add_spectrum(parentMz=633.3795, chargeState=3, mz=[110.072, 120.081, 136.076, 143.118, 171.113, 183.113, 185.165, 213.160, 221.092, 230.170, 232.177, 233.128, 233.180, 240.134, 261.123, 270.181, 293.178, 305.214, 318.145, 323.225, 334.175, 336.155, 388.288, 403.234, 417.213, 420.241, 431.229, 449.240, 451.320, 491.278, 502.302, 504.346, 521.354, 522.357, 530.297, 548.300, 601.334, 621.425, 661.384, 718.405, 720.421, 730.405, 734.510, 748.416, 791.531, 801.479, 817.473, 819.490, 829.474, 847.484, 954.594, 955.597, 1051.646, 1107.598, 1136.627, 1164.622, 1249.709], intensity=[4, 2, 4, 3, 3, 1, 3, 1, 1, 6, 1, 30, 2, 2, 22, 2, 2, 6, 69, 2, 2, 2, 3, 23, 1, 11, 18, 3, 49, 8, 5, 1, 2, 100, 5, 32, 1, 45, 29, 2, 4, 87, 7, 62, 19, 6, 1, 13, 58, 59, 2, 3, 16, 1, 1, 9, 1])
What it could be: {"(tmtpro)-DAGISVPYGLVAK(tmtpro)": "99%"}
Modified residues: a TMTpro tag on the N-terminus and a TMTpro tag on K13
Chemical formula: C75[13C]14H146N16[15N]4O24
Calculated monoisotopic mass: 1897.1170 Da
Precursor error: -0.2 ppm
Taxon: Python bivittatus
Measured neutral mass: 1897.117 Da
Residues whose order the peaks leave open: none
Fragment assignments: 451.320 = y1, 522.357 = y2, 621.425 = y3, 734.510 = y4, 791.531 = y5, 954.594 = y6, 1051.646 = y7, 420.241 = b1, 491.278 = b2, 548.300 = b3, 661.384 = b4, 748.416 = b5, 847.484 = b6, 1107.598 = b8, 1164.622 = b9, 504.346 = y2-H2O, 730.405 = b5-H2O, 829.474 = b6-H2O, 720.421 = a5, 819.490 = a6, 1136.627 = a9, 143.118 = internal GI-CO, 171.113 = internal GI, 185.165 = internal LV-CO, 213.160 = internal LV, 221.092 = internal YG, 233.128 = internal PY-CO, 261.123 = internal PY, 270.181 = internal GLV, 318.145 = internal PYG, 334.175 = internal YGL, 417.213 = internal VPYG, 431.229 = internal PYGL, 530.297 = internal PYGLV, 601.334 = internal PYGLVA, 136.076 = Y immonium, 305.214 = tag ion

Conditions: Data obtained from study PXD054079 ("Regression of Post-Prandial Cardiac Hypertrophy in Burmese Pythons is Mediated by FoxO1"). In terms of species, the sample is from Python bivittatus. Conditions of this sample: material: heart ventricle tissue; mixed: pooled feeding timepoints (TMT multiplex). The digestion used trypsin. Recorded on Q Exactive HF-X. Fragment peaks have been charge-reduced to 1+ wherever their charge could be determined.